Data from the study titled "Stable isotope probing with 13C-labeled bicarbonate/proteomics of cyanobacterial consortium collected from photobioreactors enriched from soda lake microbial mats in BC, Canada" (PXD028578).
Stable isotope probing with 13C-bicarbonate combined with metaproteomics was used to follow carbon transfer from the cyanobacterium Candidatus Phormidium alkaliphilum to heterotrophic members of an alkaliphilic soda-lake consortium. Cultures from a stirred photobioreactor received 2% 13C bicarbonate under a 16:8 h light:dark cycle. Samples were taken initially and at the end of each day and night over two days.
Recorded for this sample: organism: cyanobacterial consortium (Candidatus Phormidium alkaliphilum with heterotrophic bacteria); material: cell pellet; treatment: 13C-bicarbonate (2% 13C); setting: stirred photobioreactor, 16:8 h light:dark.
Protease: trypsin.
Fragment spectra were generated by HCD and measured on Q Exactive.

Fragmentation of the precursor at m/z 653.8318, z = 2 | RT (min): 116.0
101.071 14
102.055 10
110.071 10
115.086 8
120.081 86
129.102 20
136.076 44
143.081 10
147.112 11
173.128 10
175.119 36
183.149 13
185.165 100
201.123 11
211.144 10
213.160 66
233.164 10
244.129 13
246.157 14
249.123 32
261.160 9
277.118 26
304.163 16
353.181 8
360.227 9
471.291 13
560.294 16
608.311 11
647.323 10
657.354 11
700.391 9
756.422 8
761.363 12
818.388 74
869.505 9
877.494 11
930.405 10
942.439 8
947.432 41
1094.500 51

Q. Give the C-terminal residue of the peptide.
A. Arginine (R).

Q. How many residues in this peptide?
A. 11 residues long.

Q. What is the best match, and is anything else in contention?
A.
  VLFEGNSWQAR [very high]

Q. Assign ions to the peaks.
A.
175.119,y1 +R
246.157,y2 +A
560.294,y4 +WQ
647.323,y5 +S
761.363,y6 +N
818.388,y7 +G
947.432,y8 +E
1094.500,y9 +F
213.160,b2 +VL
360.227,b3 +F
930.405,y8-NH3
185.165,a2
233.164,int. LF-CO
249.123,int. FE-CO
261.160,int. LF
277.118,int. FE
101.071,immonium Q
102.055,immonium E
120.081,immonium F

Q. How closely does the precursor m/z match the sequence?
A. The theoretical value, m/z 653.8306, yields a relative error of +1.9 ppm.

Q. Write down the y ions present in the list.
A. y1, y2, y4, y5, y6, y7, y8 and y9.

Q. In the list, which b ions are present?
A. b2 and b3.